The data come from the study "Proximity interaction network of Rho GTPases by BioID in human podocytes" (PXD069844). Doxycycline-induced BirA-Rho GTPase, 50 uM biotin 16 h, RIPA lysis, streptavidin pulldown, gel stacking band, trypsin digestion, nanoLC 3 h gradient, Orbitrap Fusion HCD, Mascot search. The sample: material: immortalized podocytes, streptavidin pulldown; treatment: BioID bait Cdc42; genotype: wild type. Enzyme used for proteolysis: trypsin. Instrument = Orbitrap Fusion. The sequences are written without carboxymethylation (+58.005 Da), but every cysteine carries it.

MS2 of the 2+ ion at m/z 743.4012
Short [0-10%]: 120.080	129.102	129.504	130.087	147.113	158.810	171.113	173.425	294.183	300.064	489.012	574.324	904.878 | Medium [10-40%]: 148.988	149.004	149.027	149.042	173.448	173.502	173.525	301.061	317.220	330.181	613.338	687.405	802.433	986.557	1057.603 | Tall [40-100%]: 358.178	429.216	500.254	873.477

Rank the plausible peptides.
#1 [Gln->pyro-Glu]-QFVAALADLQEAVK 99%

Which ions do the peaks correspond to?
147.113 (y1), 317.220 (y3), 574.324 (y5), 687.405 (y6), 802.433 (y7), 873.477 (y8), 986.557 (y9), 1057.603 (y10), 358.178 (b3), 429.216 (b4), 500.254 (b5), 613.338 (b6), 129.102 (y1-H2O), 130.087 (y1-NH3), 330.181 (a3), 171.113 (int(VA)), 120.080 (imm. F)

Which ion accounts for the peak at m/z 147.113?
The annotation at m/z 147.113 is y1, which stands for the last residue (K), charge 1+.

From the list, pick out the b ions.
b3, b4, b5 and b6.

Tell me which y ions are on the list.
y1, y3, y5, y6, y7, y8, y9 and y10.